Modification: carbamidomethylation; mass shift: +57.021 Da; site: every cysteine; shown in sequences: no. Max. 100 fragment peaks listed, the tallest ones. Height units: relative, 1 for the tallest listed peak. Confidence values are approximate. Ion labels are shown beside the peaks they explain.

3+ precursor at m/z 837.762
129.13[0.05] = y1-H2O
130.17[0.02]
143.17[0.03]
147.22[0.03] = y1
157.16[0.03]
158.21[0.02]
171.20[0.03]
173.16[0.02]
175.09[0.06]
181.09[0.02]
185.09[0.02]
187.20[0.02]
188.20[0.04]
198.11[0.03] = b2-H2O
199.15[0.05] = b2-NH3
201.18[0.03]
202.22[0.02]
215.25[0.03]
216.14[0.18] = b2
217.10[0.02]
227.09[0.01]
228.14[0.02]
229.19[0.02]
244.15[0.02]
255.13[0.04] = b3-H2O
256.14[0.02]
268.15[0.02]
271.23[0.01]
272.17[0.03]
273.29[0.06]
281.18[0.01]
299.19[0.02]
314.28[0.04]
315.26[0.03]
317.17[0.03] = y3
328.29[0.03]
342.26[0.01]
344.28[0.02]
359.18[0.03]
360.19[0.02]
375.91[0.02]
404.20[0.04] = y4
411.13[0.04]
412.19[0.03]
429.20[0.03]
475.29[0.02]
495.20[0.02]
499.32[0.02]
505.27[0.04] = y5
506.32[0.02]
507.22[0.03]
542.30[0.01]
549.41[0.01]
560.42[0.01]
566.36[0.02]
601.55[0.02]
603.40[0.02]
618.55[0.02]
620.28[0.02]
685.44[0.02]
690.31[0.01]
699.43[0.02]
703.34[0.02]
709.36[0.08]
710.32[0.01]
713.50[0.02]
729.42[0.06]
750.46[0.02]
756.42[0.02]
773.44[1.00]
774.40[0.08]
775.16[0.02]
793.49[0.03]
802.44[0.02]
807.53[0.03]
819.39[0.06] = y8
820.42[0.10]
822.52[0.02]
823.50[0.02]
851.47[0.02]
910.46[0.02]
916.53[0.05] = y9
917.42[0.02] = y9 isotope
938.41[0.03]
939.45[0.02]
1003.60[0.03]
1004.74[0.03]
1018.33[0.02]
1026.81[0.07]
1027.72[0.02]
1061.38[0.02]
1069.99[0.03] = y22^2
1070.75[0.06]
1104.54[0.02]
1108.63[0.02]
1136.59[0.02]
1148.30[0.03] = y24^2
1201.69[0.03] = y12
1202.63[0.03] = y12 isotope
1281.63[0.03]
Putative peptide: NTGVSPASRPSPGTPTSPSNLTSGLK as its M+1 isotope [tentative]; else NTGVSPASRPSPGTPTSPSN[Deamidated]LTSGLK [speculative]

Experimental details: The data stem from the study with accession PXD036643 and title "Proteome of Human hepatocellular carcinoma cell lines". Taxonomy: Homo sapiens. The enzyme used for digestion was trypsin. How were the spectra acquired? On Q Exactive HF, using HCD. Expect fragment mass errors of up to 0.5 m/z.